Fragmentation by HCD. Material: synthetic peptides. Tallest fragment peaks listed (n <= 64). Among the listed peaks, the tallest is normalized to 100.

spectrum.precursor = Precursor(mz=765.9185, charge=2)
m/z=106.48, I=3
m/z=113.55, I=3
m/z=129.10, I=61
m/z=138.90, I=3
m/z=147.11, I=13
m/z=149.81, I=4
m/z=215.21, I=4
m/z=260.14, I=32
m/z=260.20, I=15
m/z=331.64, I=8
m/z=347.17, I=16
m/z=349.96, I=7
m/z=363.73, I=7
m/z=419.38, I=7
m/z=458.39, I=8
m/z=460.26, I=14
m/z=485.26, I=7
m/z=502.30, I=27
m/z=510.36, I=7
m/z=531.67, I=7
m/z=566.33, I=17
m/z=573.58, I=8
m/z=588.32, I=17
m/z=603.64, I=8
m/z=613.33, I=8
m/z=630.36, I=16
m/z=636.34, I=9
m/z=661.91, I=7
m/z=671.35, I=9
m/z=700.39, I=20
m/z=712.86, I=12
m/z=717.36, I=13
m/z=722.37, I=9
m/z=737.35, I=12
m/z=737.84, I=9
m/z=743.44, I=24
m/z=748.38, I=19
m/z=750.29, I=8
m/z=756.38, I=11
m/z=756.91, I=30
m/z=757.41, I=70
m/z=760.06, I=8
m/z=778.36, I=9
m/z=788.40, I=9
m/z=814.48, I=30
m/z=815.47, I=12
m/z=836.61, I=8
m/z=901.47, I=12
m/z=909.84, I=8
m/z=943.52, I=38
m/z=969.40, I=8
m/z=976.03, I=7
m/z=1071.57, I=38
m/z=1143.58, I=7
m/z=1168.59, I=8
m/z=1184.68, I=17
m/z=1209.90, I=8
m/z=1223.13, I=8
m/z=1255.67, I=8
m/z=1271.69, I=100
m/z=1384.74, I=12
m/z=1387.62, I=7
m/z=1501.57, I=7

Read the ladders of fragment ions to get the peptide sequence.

At charge 2+, a precursor m/z of 765.9185 gives a neutral mass of 1529.822 Da.

Reading the y ions from the C-terminus, with water plus a proton (19.018) as the start:
y1 147.11: +128.09 = K
y2 260.20: +113.09 = L/I
y4 502.30: +242.10 = a gap that fits N + Q (order open)
y5 630.36: +128.06 = Q
y6 743.44: +113.08 = L/I
y7 814.48: +71.04 = A
y8 943.52: +129.04 = E
y9 1071.57: +128.05 = Q
y11 1271.69: +200.12 = a gap that fits L/I + S, or T + V (order open)
Step from the last y ion to MH+: 259.14 = a gap that fits K + M (order open)

The b series is read from the N-terminus and starts from a proton (1.007):
b2 260.14: +259.13 = a gap that fits K + M (order open)
b3 347.17: +87.03 = S
b4 460.26: +113.09 = L/I
b5 588.32: +128.06 = Q
b6 717.36: +129.04 = E
b7 788.40: +71.04 = A
b8 901.47: +113.07 = L/I
b10 1143.58: +242.11 = a gap that fits E + L/I, or N + Q (order open)
b12 1384.74: +241.16 = a gap that fits K + L/I, or L/I + Q (order open)
From the end of the b ladder to the whole peptide (MH+, less water): 128.08 = K

Across the two ladders, b 1143.58 to the complement of y 502.30: 114.04 = N
Across the two ladders, b 1143.58 to the complement of y 260.20: 128.06 = Q

These singly charged ions give only part of the sequence: (259.13 Da)SLQEALQNQLK. Any L could be I.

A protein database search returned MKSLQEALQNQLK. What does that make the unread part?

259.13 Da is MK, whose residues add up to 259.135.
Whole peptide: calculated 1529.824 Da, measured 1529.822.

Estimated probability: 0.99
Peak identities: y(1) (147.11) | y(2) (260.20) | y(4) (502.30) | y(5) (630.36) | y(6) (743.44) | y(7) (814.48) | y(8) (943.52) | y(9) (1071.57) | y(10) (1184.68) | y(11) (1271.69) | y(12)^2+ (700.39) | b(2) (260.14) | b(3) (347.17) | b(4) (460.26) | b(5) (588.32) | b(6) (717.36) | b(7) (788.40) | b(8) (901.47) | b(10) (1143.58) | b(12) (1384.74) | y(1)-18 (129.10) | y(4)-17 (485.26) | y(5)-17 (613.33) | prec-18^2+ (756.91) | prec-17^2+ (757.41)